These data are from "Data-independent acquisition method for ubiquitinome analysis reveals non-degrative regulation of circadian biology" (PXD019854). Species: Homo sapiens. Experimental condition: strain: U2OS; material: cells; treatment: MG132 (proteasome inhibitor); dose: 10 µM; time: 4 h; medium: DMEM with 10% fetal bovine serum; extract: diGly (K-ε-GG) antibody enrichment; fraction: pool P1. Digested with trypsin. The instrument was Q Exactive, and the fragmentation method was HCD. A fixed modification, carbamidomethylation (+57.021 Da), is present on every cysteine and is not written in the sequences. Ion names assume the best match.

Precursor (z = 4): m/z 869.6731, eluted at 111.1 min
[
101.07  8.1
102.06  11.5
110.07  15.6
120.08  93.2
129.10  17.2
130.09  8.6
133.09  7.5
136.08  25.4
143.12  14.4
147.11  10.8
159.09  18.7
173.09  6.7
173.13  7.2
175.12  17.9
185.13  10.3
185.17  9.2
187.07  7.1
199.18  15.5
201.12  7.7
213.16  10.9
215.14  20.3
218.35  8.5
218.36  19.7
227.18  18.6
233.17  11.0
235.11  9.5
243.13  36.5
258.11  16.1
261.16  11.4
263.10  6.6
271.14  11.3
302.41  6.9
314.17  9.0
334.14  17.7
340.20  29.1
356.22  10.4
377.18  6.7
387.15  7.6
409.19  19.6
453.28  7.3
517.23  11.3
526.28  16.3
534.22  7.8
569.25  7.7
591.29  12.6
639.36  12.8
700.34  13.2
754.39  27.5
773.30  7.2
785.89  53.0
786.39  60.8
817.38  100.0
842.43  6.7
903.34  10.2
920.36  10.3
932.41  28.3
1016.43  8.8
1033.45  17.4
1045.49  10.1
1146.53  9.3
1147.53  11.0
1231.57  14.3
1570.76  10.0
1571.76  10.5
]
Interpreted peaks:
y7: 817.38
Imm-F: 120.08
y12(2+)+i: 786.39
y12(2+): 785.89
b2: 243.13
internal PK[GG]: 340.20
y8: 932.41
internal PK[GG]WLD: 754.39
a2: 215.14
y7(2+): 409.19
Imm-W: 159.09
internal LL: 227.18
y1: 175.12
internal GEF: 334.14
b9: 1033.45
internal PK[GG]W: 526.28
internal AAD: 258.11
internal LL-CO: 199.18
y10: 1231.57
internal LPK[GG]W: 639.36
y5: 591.29
Imm-E: 102.06
internal FL: 261.16
b10+i: 1147.53
internal FL-CO: 233.17
y12+i: 1571.76
internal LIE: 356.22
b8: 920.36
b8-NH3: 903.34
y9: 1045.49
y12: 1570.76
internal DF-CO: 235.11
b10: 1146.53
internal IEA: 314.17
b9-NH3: 1016.43
internal EAAD: 387.15
internal LPK[GG]: 453.28
b7: 773.30
internal GE: 187.07
y13(2+): 842.43
internal DF: 263.10
Plausible peptides: {"IEDNDGEFLLIEAADFLPK[GG]WLDPENSTNR": "probable"}
Formula: C154H231N39O53
Stretches of unproven order: I1-E2, D3-E7, I11-F16, P18-K19, P23-E24, N25-N28